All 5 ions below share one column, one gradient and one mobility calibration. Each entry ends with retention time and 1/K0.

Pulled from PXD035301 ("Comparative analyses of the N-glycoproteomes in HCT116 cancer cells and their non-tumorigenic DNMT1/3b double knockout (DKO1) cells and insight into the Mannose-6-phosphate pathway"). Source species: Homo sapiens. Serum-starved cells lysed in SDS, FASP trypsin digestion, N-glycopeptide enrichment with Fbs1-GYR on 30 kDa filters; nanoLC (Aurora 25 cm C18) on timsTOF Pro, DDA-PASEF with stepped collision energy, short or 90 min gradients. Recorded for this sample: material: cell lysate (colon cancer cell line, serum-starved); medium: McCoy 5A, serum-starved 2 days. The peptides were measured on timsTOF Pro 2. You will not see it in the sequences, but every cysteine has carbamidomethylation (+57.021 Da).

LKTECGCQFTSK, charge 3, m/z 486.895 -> 1/K0 0.765, RT 9.8 min
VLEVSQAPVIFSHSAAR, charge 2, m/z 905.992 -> 1/K0 1.194, RT 30.6 min
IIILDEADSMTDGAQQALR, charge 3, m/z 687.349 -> 1/K0 0.973, RT 41.9 min
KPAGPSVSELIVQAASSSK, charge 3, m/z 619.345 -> 1/K0 0.939, RT 31.5 min
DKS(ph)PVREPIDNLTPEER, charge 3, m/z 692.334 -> 1/K0 0.862, RT 23.2 min